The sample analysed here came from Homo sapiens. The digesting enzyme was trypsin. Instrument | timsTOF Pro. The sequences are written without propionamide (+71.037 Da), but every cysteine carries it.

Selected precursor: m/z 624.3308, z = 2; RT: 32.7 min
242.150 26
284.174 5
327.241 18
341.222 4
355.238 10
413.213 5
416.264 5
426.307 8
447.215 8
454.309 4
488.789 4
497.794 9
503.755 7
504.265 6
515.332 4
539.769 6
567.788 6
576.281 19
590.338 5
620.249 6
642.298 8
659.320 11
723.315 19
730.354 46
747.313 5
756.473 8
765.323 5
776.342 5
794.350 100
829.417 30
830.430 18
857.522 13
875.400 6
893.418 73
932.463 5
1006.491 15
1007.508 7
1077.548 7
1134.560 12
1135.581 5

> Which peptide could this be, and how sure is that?
* LGALVAM[Oxidation]YEHK (0.99)

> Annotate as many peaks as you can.
b3	242.150
y2	284.174
a4	327.241
GALV internal	341.222
b4	355.238
y3	413.213
a5	426.307
y7++	447.215
b5	454.309
y8++	503.755
y10++	567.788
y4	576.281
y5-CH4SO	659.320
y5	723.315
y6-CH4SO	730.354
y6-H2O	776.342
y6	794.350
y7-H2O	875.400
y7	893.418
y8	1006.491
y9	1077.548
y10	1134.560

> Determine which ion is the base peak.
The peak at m/z 794.350 is y6: the last 6 residues (AMYEHK), charge 1+.